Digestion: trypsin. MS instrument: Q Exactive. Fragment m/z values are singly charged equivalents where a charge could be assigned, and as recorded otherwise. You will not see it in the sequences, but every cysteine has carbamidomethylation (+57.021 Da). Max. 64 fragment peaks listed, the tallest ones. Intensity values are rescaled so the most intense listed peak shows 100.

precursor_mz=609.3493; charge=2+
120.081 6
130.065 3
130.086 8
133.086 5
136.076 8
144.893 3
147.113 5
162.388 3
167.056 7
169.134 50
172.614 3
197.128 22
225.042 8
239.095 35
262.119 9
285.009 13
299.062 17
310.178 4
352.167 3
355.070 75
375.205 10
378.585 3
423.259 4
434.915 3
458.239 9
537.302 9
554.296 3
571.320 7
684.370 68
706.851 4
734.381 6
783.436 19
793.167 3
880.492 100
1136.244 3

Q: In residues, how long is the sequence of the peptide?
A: The peptide is 10 residues long.

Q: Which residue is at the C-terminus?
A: Residue: lysine (K).

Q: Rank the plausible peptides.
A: [Gln->pyro-Glu]-QILPVFNLYK
ID confidence: almost certain, 99%

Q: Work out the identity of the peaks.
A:
880.492 y7
684.370 y5
197.128 a2
783.436 y6
375.205 internal FNL
262.119 internal FN
458.239 internal PVFN
537.302 y4
136.076 imm. Y
130.086 y1-NH3
571.320 internal PVFNL
734.381 internal PVFNLY
120.081 imm. F
147.113 y1
310.178 y2
423.259 y3